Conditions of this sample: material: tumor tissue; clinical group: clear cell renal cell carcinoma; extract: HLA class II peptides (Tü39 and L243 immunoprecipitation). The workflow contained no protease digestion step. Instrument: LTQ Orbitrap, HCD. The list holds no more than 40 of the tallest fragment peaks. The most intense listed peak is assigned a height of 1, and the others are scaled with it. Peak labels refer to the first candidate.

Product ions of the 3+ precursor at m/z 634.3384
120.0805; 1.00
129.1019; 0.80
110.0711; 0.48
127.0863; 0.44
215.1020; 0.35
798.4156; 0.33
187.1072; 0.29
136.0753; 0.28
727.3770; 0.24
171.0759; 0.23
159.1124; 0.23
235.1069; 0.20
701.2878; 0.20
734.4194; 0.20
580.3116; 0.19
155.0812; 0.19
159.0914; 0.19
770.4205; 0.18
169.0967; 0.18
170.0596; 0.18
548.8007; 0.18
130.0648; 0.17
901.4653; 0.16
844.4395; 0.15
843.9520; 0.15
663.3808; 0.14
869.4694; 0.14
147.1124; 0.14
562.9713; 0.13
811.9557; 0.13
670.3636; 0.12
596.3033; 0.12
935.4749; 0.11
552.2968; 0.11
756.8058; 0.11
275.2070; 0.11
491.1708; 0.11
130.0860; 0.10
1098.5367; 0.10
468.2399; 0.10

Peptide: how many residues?
A total of 16 residues.

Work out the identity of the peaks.
110.0711 Imm-H | 120.0805 Imm-F | 129.1019 y1-H2O | 130.0860 y1-NH3 | 136.0753 Imm-Y | 147.1124 y1 | 187.1072 a2 | 215.1020 b2 | 235.1069 internal FS | 275.2070 y2 | 468.2399 y8(2+) | 552.2968 b9(2+) | 562.9713 y14(3+) | 580.3116 y5 | 663.3808 y6-CH4SO | 670.3636 y11(2+) | 727.3770 y6 | 734.4194 y7-CH4SO | 770.4205 y13(2+) | 798.4156 y7 | 811.9557 y14-CH4SO(2+) | 843.9520 y14(2+) | 869.4694 y15-CH4SO(2+) | 901.4653 y15(2+) | 935.4749 y8 | 1098.5367 y9

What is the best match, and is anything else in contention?
VDFSLKLYHAFSAM(ox)KK [99%]